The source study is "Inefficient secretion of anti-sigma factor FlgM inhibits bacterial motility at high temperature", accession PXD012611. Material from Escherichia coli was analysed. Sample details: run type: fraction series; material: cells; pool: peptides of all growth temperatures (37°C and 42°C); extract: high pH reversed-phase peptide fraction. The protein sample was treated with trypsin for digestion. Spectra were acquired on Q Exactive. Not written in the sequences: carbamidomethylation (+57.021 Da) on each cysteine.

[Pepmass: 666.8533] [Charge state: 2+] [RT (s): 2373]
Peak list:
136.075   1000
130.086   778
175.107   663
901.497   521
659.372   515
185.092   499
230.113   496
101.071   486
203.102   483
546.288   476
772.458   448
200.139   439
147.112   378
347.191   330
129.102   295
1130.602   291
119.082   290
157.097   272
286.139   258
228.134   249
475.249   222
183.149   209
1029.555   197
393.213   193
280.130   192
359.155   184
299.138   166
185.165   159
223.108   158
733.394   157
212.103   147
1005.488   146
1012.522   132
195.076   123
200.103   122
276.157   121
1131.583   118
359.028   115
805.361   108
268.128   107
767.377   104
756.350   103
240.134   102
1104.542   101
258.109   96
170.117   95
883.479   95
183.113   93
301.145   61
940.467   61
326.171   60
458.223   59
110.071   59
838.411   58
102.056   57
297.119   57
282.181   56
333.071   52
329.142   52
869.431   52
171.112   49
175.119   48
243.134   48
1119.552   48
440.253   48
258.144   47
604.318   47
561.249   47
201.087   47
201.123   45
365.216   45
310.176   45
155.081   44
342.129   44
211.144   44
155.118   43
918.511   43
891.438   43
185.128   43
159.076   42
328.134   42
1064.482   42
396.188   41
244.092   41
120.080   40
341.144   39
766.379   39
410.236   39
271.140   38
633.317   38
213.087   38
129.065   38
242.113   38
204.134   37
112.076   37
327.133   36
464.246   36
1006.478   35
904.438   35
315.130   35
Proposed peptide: TTTQELLAQAEK - confident, 99%
Molecular formula: C56H97N15O22
Theoretical neutral mass: 1331.6933 Da
Share of listed intensity explained: 57%
Cleavages seen: 10 of 11
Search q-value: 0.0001
Organism: Escherichia coli
Observed mass: 1331.692 Da
Residues the ladder does not order: none
Matched peaks: 130.09 (y1-17), 175.11 (a2), 901.50 (y8), 659.37 (y6), 185.09 (b2-18), 230.11 (internal TQ), 101.07 (Imm-Q), 203.10 (b2), 546.29 (y5), 772.46 (y7), 147.11 (y1), 347.19 (y3), 129.10 (y1-18), 1130.60 (y10), 286.14 (b3-18), 475.25 (y4), 1029.56 (y9), 359.16 (internal TQE), 212.10 (internal TQ-18), 1012.52 (y9-17), 200.10 (internal AQ), 276.16 (y2), 258.11 (internal QE), 883.48 (y8-18), 458.22 (y4-17), 102.06 (Imm-E), 329.14 (internal QAE), 243.13 (internal EL), 258.14 (y2-18), 561.25 (b5), 201.09 (internal AE), 185.13 (internal LA), 341.14 (internal TQE-18), 271.14 (internal AQA)